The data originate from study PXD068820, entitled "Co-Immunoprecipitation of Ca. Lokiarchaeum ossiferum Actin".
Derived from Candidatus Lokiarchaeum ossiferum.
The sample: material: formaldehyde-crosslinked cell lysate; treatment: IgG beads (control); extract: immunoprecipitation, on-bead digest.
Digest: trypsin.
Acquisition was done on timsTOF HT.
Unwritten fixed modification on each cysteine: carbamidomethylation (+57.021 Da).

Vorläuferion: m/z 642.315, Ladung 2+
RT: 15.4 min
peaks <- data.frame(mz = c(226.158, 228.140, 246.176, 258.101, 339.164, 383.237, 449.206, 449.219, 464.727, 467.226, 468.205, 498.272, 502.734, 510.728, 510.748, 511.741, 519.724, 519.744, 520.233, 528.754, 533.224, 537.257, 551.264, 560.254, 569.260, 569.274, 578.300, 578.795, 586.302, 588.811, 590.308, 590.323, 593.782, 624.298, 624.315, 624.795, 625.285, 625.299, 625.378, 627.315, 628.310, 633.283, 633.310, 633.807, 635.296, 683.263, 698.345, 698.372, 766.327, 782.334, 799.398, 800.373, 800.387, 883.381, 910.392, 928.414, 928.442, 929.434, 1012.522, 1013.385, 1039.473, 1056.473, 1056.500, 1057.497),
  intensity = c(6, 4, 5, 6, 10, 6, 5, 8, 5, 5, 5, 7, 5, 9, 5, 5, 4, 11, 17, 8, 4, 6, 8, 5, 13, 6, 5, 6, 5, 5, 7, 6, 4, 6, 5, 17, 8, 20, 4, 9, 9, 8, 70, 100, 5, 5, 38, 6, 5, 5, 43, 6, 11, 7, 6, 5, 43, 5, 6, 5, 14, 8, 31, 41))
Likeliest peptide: QVQETAEDHVK
Match confidence: 99%
Mods: none | Formula: C53H86N16O21 | Intensity explained: 61% | Protein match: Tetratricopeptide repeat protein (NEF87_002794, A0ABY6HSM3) | Measured neutral mass: 1282.615 Da | Residues whose order the peaks leave open: Q1-V2
What each peak is: {"339.164": "b3-NH3", "383.237": "y3", "464.727": "y8^2+", "467.226": "b4-H2O", "468.205": "b4-NH3", "498.272": "y4", "510.728": "b9-H2O^2+", "519.724": "b9^2+", "519.744": "y9-H2O^2+", "520.233": "y9-NH3^2+", "528.754": "y9^2+", "560.254": "b10-H2O^2+", "569.260": "b10^2+", "569.274": "y10-H2O^2+", "627.315": "y5", "633.310": "prec-H2O^2+", "633.807": "prec-NH3^2+", "698.345": "y6", "799.398": "y7", "883.381": "b8-H2O", "928.442": "y8", "1039.473": "y9-NH3", "1056.500": "y9"}